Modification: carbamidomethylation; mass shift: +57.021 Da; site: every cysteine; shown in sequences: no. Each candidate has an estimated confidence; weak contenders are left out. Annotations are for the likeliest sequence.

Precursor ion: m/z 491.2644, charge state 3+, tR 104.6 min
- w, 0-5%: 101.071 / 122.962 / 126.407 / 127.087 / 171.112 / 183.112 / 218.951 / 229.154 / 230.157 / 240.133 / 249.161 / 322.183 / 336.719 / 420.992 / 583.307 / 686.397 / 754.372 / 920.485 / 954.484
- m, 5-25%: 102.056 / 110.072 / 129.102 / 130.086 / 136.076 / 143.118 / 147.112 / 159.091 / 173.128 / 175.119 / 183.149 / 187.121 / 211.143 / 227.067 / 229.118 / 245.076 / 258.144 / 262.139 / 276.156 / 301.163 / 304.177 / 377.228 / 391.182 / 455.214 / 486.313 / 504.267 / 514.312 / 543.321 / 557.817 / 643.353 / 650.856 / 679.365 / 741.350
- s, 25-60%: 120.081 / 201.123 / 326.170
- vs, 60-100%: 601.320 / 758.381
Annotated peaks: E immonium 102.056, F immonium 120.081, y_1-H2O 129.102, y_1-NH3 130.086, y_1 147.112, int. PL-CO 183.149, int. DI-CO 201.123, int. PL 211.143, int. ED-H2O 227.067, int. DI 229.118, int. ED 245.076, y_2-H2O 258.144, y_2 276.156, y_5^2 301.163, b_2 304.177, b_5^2 322.183, int. DIP 326.170, y_3 391.182, int. PLED 455.214, y_4 504.267, b_4 514.312, y_5-H2O 583.307, y_5 601.320, b_5 643.353, b_6-NH3 741.350, b_6 758.381
Best candidate: RFPLEDIPLDEK 0.99
Modified residues: none
Formula: C67H106N16O21
Calculated mass: 1470.7718 Da
Bond coverage: 9 of 11
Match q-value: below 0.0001
Organism: Homo sapiens
Precursor neutral mass: 1470.771 Da

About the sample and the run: Material from Homo sapiens was analysed. Experimental condition: material: tumor tissue; clinical group: papillary craniopharyngioma. The sample was digested using trypsin. The instrument was Q Exactive Plus, and the fragmentation method was HCD.